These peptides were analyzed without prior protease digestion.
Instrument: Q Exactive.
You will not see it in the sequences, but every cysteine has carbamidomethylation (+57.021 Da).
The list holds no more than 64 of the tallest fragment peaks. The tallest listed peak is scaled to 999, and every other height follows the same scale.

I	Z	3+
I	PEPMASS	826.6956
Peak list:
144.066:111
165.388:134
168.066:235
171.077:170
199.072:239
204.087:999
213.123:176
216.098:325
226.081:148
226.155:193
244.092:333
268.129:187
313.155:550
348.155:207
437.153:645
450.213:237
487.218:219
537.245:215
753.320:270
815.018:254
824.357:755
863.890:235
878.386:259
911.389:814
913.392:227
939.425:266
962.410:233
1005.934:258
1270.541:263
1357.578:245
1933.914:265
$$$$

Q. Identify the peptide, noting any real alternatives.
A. NEKDDLYKDSSGNTSAESSHFF
Match probability: 99%

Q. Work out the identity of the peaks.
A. a2+ (216.098) | b2-H2O+ (226.081) | b2+ (244.092) | y2+ (313.155) | y3+ (450.213) | b4+ (487.218) | y4+ (537.245) | y6+ (753.320) | y7+ (824.357) | b7+ (878.386) | y8+ (911.389) | b18-H2O++ (962.410) | b19-H2O++ (1005.934) | y12+ (1270.541) | y13+ (1357.578)

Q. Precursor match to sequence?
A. Calc. m/z 826.6946, error +1.2 ppm.

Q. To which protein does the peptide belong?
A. Trans-Golgi network integral membrane protein 1 (Tgoln1, Q62313, Mus musculus), residues 281 to 302 (not unique: other genes encoding it, 1).

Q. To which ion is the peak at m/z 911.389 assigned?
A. m/z 911.389 corresponds to y8+, i.e. the last 8 residues (SAESSHFF), charge 1+.

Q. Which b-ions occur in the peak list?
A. b2, b4 and b7.